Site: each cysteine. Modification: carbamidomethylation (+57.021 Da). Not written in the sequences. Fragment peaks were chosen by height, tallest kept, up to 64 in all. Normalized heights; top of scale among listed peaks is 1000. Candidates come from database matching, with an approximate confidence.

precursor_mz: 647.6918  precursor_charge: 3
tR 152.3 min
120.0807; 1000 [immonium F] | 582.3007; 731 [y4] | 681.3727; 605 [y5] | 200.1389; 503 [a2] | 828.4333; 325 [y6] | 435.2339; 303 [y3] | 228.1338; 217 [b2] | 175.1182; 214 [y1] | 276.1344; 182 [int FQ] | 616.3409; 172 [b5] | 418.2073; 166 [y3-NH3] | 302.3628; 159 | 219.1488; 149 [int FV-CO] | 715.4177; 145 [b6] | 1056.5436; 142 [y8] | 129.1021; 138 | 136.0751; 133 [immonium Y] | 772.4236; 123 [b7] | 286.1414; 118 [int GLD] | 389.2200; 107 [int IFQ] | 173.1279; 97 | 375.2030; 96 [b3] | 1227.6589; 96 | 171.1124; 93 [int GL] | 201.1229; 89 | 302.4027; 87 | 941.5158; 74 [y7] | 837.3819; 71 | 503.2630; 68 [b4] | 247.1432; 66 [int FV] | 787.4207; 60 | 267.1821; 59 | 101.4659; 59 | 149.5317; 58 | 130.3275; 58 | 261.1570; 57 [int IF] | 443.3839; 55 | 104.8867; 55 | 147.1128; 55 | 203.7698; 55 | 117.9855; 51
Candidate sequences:
- NIFQLVGLDLFVFPYR (confident)
Modified residues: none | Theoretical neutral mass: 1940.0560 Da | Precursor mass error: -1.3 ppm | Cleavages seen: 13 of 15 | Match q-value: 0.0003 | Stretches of unproven order: N1-I2, P14-Y15

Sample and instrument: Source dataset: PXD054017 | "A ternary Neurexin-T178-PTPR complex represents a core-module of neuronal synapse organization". Organisms in this study: Mus musculus and Rattus norvegicus. The sample: material: brain membrane fraction; treatment: none (input membranes); method: Q Exactive HF-X, HCD top25. Digest: trypsin. Which fragmentation method? HCD.